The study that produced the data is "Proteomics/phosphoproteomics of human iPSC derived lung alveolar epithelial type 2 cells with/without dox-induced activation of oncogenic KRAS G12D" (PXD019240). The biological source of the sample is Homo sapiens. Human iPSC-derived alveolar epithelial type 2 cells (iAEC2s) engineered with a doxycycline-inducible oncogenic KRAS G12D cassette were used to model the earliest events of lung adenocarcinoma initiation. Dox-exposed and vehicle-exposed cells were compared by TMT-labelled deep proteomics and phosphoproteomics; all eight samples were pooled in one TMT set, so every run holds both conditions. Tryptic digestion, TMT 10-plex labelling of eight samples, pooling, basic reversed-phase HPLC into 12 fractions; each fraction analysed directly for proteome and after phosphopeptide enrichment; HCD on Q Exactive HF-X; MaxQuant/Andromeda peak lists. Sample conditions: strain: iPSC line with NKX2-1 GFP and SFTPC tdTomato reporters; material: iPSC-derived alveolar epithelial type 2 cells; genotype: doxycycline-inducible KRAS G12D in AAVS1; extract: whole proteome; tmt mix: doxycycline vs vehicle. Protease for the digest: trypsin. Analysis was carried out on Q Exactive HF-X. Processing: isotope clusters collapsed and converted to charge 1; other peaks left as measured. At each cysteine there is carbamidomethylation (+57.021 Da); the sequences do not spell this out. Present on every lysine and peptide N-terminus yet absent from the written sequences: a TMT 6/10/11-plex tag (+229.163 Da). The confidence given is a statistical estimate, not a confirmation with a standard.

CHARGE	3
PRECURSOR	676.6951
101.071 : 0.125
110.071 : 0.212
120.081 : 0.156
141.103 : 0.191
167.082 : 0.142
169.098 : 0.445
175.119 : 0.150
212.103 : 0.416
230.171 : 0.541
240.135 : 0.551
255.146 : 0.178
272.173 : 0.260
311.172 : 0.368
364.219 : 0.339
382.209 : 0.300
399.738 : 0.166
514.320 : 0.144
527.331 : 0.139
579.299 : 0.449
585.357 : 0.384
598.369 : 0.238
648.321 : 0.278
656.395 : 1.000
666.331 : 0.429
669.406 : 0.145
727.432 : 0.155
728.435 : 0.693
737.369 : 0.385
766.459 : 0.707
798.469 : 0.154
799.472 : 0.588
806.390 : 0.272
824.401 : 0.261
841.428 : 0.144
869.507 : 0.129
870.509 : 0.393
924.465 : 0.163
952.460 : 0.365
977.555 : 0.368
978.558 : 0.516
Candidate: SFDSASQVPNPAAAAIPR (prob. 99%)
Elemental formula: C86[13C]4H143N24[15N]O28; Taxon: Homo sapiens; Neutral mass: 2027.063 Da
Fragment annotation: 101.071 immonium Q; 120.081 immonium F; 175.119 y1; 230.171 tag ion; 240.135 int PAA; 255.146 y2-NH3; 272.173 y2; 311.172 int VPN; 382.209 int PAAAA; 527.331 y5; 579.299 b3; 598.369 y6; 648.321 b4-H2O; 666.331 b4; 669.406 y7; 737.369 b5; 766.459 y8; 806.390 b6-H2O; 824.401 b6; 924.465 a7; 952.460 b7; 977.555 y10